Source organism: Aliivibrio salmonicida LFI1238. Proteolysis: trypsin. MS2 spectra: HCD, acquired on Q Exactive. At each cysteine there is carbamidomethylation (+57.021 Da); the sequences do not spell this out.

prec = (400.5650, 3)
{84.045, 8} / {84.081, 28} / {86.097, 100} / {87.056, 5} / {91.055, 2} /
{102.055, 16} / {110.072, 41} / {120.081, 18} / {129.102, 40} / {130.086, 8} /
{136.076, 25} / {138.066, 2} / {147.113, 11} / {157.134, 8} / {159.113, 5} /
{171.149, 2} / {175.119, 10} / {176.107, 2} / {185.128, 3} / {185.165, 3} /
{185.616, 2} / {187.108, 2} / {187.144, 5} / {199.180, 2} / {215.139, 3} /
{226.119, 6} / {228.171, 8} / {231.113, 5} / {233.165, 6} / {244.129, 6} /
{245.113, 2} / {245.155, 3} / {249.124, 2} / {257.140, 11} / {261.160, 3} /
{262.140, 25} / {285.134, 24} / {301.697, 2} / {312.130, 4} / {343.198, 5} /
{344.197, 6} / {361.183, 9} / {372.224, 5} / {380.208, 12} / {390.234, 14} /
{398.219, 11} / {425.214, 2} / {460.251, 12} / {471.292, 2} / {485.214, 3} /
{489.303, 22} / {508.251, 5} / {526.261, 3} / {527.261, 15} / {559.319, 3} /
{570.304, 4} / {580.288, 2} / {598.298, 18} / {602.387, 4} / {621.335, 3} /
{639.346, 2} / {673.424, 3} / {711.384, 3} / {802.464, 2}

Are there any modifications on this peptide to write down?
No modifications to list.

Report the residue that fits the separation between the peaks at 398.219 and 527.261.
Observed 129.042, residue mass 129.043, matched to glutamate (E).

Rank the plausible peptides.
HFIEAIVKDK - secure, 99%

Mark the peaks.
E-H2O immonium at 84.045; K-NH3 immonium at 84.081; L/I immonium at 86.097; E immonium at 102.055; H immonium at 110.072; F immonium at 120.081; y1-H2O+ at 129.102; y1-NH3+ at 130.086; y1+ at 147.113; internal AI-CO at 157.134; internal AI at 185.128; y3-NH3++ at 187.108; internal VK at 228.171; internal FI-CO at 233.165; y2-H2O+ at 244.129; y2-NH3+ at 245.113; y4++ at 245.155; a2+ at 257.140; internal FI at 261.160; y2+ at 262.140; b2+ at 285.134; y5++ at 301.697; internal VKD at 343.198; y3-H2O+ at 372.224; b3-H2O+ at 380.208; y3+ at 390.234; b3+ at 398.219; y4-H2O+ at 471.292; y4+ at 489.303; b4+ at 527.261; a5+ at 570.304; b5-H2O+ at 580.288; b5+ at 598.298; y5+ at 602.387; y6+ at 673.424; b6+ at 711.384; y7+ at 802.464

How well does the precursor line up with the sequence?
The m/z calculates to 400.5643, so the error is +1.8 ppm.

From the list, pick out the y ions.
y1, y2, y3, y4, y5, y6 and y7.

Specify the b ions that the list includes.
b2, b3, b4, b5 and b6.

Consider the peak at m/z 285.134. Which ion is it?
The identity of the m/z 285.134 peak is b2+: the first 2 residues (HF), charge 1+.